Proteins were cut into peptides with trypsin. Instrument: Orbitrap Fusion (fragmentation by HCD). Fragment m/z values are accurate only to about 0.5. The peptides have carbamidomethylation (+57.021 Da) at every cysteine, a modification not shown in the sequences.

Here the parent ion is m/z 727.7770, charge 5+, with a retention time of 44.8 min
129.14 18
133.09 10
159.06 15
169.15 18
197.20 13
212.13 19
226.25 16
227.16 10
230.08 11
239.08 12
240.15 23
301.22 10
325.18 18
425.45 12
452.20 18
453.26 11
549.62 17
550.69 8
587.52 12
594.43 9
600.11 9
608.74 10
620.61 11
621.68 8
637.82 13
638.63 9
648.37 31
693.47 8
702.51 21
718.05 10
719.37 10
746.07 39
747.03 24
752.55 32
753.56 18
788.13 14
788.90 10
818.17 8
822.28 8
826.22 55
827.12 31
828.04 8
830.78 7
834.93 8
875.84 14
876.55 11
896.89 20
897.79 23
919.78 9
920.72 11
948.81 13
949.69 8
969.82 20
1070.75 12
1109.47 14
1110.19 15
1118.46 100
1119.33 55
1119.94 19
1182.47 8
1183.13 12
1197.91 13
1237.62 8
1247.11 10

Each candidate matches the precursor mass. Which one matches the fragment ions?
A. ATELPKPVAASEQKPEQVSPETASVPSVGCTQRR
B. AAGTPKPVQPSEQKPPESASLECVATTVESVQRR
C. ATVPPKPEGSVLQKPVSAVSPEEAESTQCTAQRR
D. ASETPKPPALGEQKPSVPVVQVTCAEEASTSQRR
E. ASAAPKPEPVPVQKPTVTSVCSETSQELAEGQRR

E
Series b and y, matched ions: 6 for A, 7 for B, 6 for C, 9 for D and 21 for E.

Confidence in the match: near certain
Marked peaks: 1118.46 -> y20++, 826.22 -> y14++, 746.07 -> y20+++ or y13++, 752.55 -> b8+, 702.51 -> y12++, 969.82 -> y17++, 212.13 -> b3-H2O+, 753.56 -> b8+ isotope, 159.06 -> b2+, 637.82 -> y11++, 425.45 -> b9++, 587.52 -> y10++, 230.08 -> b3+, 301.22 -> b4+, 1182.47 -> y21++, 693.47 -> y12-H2O++